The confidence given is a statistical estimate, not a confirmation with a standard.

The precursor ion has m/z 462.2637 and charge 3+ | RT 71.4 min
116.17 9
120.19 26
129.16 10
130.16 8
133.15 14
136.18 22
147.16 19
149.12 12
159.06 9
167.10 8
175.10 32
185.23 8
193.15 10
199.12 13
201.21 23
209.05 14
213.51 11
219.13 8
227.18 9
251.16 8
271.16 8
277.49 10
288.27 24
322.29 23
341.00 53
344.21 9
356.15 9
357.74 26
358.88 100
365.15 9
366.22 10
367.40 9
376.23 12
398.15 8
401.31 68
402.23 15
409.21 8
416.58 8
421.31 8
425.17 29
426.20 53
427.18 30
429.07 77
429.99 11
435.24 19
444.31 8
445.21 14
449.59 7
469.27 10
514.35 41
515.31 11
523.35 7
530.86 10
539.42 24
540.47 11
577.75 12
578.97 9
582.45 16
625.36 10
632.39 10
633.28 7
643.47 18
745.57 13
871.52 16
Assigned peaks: y1 +R 175.10, y2 +L 288.27, y3 +L 401.31, y4 +L 514.35, y5 +E 643.47, b2 +IA 185.23, b4 +HL 435.24, b5 +F 582.45, b7 +C(+57.02)E 871.52, y8-H2O++ 523.35, b2-H2O 167.10, b3 or y5++ 322.29, imm F 120.19, y4 13C 515.31
Possible sequences: {"IAHLFC(+57.02)ELLLR": "99%"}
Mods: carbamidomethylation on C6 | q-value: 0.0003 | Observed mass: 1383.769 Da | Order taken from the database: I1-A2, H3-L4

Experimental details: Organism(s): Methylorubrum extorquens PA1. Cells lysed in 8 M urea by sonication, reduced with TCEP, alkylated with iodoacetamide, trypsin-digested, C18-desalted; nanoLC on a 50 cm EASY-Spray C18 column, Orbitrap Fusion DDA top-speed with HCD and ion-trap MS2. The sample: strain: PA1; material: bacterial cells. The proteins underwent trypsin digestion. Instrument used: Orbitrap Fusion. Fragmentation used: HCD. Fragment m/z values are accurate only to about 0.5.